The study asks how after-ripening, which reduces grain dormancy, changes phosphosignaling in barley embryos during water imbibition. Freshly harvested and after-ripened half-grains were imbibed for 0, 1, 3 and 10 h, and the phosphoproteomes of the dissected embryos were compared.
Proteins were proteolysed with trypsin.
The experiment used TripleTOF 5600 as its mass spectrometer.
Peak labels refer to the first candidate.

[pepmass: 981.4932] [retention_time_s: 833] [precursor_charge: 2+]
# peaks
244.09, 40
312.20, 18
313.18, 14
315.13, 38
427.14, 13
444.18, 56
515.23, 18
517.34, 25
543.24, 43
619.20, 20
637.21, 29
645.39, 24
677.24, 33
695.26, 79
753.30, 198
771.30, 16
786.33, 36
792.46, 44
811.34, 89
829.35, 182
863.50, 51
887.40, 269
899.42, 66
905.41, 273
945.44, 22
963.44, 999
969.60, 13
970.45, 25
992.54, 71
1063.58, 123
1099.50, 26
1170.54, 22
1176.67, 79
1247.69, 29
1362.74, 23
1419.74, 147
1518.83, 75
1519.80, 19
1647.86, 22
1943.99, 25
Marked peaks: y5 517.34, y6 645.39, y7 792.46, y8 863.50, y9 992.54, y10 1063.58, y11 1176.67, y12 1247.69, y13 1362.74, y14 1419.74, y15 1518.83, y16 1647.86, b2 244.09, b3 315.13, b4 444.18, b5 543.24, b8 786.33, b9 899.42, b10 970.45, b11 1099.50, b12 1170.54, b4-NH3 427.14
Leading candidate: NEAEVGDALAEAFQTGLVK (very strong)
PTMs: none | Formula: C85H136N22O31 | Precursor mass error: -1.2 ppm | Explained intensity: 32% | Bonds covered: 13 of 18 | Precursor neutral mass: 1960.972 Da | Residues whose order the peaks leave open: N1-E2, T15-K19